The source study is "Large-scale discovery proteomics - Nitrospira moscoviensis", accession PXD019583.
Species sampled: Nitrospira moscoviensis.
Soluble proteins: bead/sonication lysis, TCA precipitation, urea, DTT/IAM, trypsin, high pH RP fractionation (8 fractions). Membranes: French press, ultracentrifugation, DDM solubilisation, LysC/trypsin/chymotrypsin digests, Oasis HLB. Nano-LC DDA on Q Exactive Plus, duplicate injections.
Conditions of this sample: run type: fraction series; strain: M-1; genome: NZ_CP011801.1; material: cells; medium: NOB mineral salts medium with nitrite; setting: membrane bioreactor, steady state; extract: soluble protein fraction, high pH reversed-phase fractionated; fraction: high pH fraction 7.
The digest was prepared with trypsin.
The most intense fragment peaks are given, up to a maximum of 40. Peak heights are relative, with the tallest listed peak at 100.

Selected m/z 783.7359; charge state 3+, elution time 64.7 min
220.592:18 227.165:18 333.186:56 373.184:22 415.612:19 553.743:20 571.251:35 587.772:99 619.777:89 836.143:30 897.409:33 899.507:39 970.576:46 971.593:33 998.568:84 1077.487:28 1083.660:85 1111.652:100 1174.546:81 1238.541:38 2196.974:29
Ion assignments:
333.186 → y3
571.251 → y10²⁺
587.772 → y11-CH4SO²⁺
619.777 → y11²⁺
897.409 → y8
899.507 → b8
970.576 → a9
998.568 → b9
1077.487 → y10-CH4SO
1083.660 → a10
1111.652 → b10
1174.546 → y11-CH4SO
1238.541 → y11
Call: VFRPQSIAVLPPM(ox)ASQYDSAR - 90%
Mods: oxidation on M13; Molecular formula: C104H165N29O31S; Calculated monoisotopic mass: 2348.1947 Da; Error: -3.8 ppm; Intensity explained: 81%; Backbone bonds with an ion: 6 of 20; Species: Nitrospira moscoviensis; Neutral mass: 2348.186 Da